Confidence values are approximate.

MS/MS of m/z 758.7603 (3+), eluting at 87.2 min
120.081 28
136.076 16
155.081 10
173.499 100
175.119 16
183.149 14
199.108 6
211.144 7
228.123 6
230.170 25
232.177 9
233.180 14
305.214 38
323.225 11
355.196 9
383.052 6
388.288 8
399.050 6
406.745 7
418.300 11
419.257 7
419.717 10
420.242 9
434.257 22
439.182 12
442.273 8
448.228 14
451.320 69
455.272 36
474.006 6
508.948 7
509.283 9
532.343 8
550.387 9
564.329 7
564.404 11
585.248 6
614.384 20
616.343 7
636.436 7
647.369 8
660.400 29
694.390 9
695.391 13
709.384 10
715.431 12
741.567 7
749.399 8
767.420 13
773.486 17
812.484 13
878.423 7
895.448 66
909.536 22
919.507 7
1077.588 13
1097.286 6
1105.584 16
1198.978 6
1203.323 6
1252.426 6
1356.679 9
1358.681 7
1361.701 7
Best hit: [TMTpro]-EFQEGPLLFPPTYK[TMTpro] (confidence 99%)
Formula: C97[13C]14H166N18[15N]4O28
Monoisotopic mass: 2273.2593 Da
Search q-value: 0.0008
Precursor neutral mass: 2273.259 Da
Order taken from the database: F2-Q3, E4-G5, P6-L7, L8-F9
Assignments:
120.081 28 Imm-F
136.076 16 Imm-Y
155.081 10 none
173.499 100 none
175.119 16 none
183.149 14 none
199.108 6 none
211.144 7 none
228.123 6 none
230.170 25 none
232.177 9 none
233.180 14 none
305.214 38 intact tag
323.225 11 none
355.196 9 none
383.052 6 none
388.288 8 none
399.050 6 none
406.745 7 y(4)^2
418.300 11 none
419.257 7 none
419.717 10 none
420.242 9 none
434.257 22 b(1)
439.182 12 none
442.273 8 none
448.228 14 none
451.320 69 y(1)
455.272 36 y(5)^2
474.006 6 none
508.948 7 none
509.283 9 none
532.343 8 none
550.387 9 none
564.329 7 none
564.404 11 none
585.248 6 none
614.384 20 y(2)
616.343 7 none
636.436 7 none
647.369 8 none
660.400 29 none
694.390 9 none
695.391 13 none
709.384 10 b(3)
715.431 12 y(3)
741.567 7 none
749.399 8 none
767.420 13 none
773.486 17 none
812.484 13 y(4)
878.423 7 b(5)-17
895.448 66 b(5)
909.536 22 y(5)
919.507 7 none
1077.588 13 a(7)
1097.286 6 none
1105.584 16 b(7)
1198.978 6 none
1203.323 6 none
1252.426 6 none
1356.679 9 none
1358.681 7 none
1361.701 7 none

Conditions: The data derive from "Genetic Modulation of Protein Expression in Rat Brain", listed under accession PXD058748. The analysed material came from Rattus norvegicus. Conditions of this sample: material: whole brain. For digestion, trypsin was used. Spectra were acquired by HCD fragmentation; the instrument was Orbitrap Fusion.